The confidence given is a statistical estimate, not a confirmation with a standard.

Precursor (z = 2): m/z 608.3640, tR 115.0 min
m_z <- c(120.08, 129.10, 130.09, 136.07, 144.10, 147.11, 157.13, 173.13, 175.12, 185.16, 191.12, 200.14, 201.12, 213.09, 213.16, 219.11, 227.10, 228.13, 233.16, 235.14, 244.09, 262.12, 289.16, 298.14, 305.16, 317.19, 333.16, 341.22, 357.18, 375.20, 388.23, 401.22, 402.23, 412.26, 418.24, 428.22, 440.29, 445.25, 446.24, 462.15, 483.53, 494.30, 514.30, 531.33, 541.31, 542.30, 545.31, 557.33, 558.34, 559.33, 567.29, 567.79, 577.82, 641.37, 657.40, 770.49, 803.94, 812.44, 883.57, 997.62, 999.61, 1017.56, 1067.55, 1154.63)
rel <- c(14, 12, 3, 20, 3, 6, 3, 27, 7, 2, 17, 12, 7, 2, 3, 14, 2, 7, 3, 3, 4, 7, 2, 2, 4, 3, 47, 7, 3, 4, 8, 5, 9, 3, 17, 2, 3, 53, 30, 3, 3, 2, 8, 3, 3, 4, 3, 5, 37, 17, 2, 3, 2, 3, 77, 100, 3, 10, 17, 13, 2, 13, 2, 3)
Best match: AFNIIVLGAAAR (almost certain, 99%)
Calculated monoisotopic mass: 1214.7135 Da
Precursor mass error: -0.1 ppm
Source protein: Indolepyruvate ferredoxin oxidoreductase beta subunit (ABID13_003270, A0A3E2VBB1)
Position in protein: 143-154
Protein's organism: Enterocloster citroniae
Order not fixed by the main ion series: A1-F2
Matched peaks: {"y(1)": 175.12, "y(3)": 317.19, "y(4)": 388.23, "y(5)": 445.25, "y(6)": 558.34, "y(7)": 657.40, "y(8)": 770.49, "y(9)": 883.57, "y(10)": 997.62, "b(2)": 219.11, "b(3)": 333.16, "b(4)": 446.24, "b(4)-18": 428.22, "b(5)-18": 541.31, "b(5)-17": 542.30, "b(6)-17": 641.37, "a(2)": 191.12, "a(3)": 305.16, "a(4)": 418.24, "internal IV-28": 185.16, "internal NI-28": 200.14, "internal IV": 213.16, "internal NI": 228.13, "internal FN": 262.12, "internal NII": 341.22, "internal FNI": 375.20, "internal NIIV": 440.29, "immonium F": 120.08}

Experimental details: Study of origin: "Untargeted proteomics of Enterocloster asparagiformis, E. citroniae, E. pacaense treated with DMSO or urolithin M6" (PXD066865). Recorded for this sample: material: cell lysate; treatment: vehicle (DMSO); time: 4 h. The protein sample was treated with trypsin for digestion. Tandem mass spectra were obtained on Orbitrap Fusion.